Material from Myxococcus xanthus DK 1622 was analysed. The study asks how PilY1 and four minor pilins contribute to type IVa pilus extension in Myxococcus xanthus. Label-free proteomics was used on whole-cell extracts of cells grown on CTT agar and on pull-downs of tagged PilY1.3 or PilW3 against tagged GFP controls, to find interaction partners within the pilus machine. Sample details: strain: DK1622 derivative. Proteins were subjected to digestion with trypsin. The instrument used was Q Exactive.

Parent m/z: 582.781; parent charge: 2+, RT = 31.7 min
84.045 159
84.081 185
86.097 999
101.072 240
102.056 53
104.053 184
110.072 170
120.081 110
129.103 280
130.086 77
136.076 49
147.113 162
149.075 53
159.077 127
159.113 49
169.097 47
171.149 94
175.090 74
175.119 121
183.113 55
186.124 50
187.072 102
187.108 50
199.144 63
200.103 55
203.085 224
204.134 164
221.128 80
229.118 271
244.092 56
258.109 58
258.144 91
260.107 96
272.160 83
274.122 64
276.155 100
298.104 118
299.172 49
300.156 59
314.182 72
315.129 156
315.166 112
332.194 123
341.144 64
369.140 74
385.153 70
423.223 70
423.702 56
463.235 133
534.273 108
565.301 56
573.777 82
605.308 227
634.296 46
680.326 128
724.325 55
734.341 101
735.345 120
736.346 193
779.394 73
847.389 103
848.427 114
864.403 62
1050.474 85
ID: QDAAVDAAFEK, confident
Modifications: none
Formula: C50H77N13O19
Theoretical neutral mass: 1163.5459 Da
Share of listed intensity explained: 31%
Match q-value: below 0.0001
Protein: Uncharacterized protein (MXAN_1453, Q1DCB3)
Observed mass: 1163.547 Da
Residues whose order the peaks leave open: Q1-D2
Fragment annotation: [(147.11, "y1"), (276.16, "y2"), (423.22, "y3"), (565.30, "y5"), (680.33, "y6"), (779.39, "y7"), (244.09, "b2"), (315.13, "b3"), (129.10, "y1-H2O"), (130.09, "y1-NH3"), (258.14, "y2-H2O"), (298.10, "b3-NH3"), (369.14, "b4-NH3"), (724.33, "b8-H2O"), (101.07, "a1"), (573.78, "parent-H2O++"), (258.11, "internal-DAA"), (84.05, "imm. E-H2O"), (84.08, "imm. K-NH3"), (102.06, "imm. E"), (120.08, "imm. F")]